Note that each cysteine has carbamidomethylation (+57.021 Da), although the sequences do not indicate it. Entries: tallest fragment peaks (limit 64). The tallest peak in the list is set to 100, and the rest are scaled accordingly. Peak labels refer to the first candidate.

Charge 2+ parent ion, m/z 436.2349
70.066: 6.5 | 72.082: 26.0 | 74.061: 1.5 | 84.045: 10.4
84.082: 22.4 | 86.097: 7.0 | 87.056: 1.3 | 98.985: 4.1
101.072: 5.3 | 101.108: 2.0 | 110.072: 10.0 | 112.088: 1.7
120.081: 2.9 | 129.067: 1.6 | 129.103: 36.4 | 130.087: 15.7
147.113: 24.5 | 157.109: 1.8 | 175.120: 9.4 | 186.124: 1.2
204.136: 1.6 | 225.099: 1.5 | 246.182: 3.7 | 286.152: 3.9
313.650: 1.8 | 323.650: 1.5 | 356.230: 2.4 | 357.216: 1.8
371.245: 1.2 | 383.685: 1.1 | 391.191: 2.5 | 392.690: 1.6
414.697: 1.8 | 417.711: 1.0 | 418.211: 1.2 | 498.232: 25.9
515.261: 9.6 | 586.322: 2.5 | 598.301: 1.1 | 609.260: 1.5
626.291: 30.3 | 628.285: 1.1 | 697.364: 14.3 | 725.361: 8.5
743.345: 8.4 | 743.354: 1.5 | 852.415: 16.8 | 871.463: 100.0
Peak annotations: 147.11 is y1 +K | 246.18 is y2 +V | 586.32 is y5 +PDQ | 286.15 is b2 +RE | 498.23 is b4 +PD | 626.29 is b5 +Q | 313.65 is b5^2 | 725.36 is b6 +V | 129.10 is y1-H2O | 130.09 is y1-NH3 | 356.23 is y3-H2O | 357.22 is y3-NH3 | 609.26 is b5-NH3 | 697.36 is a6 | 871.46 is prec | 70.07 is immonium P | 72.08 is immonium V | 84.05 is immonium E-H2O | 84.08 is immonium K-NH3 | 101.07 is immonium Q | 101.11 is immonium K | 112.09 is immonium R-NH3
Best candidate: REPDQVK, probable
Elemental formula: C36H62N12O13
Calculated mass: 870.4559 Da
Mass error: -0.8 ppm
Explained intensity: 79%
Bond coverage: 4 of 6
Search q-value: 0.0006

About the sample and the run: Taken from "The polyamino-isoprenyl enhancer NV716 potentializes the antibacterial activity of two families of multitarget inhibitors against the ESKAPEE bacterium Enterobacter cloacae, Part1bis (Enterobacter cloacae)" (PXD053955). The sample under study is from Enterobacter cloacae. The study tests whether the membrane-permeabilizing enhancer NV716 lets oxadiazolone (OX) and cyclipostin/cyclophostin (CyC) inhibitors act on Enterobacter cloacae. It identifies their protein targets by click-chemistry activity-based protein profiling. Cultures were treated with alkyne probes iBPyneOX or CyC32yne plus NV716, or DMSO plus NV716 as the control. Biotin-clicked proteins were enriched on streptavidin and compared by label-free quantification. Sample details: strain: ATCC 23355; material: cell lysate; extract: streptavidin enrichment of click-labelled proteins. Proteins were digested with trypsin. Acquired on Q Exactive Plus. The software merged each recognised isotope cluster into one peak at charge 1.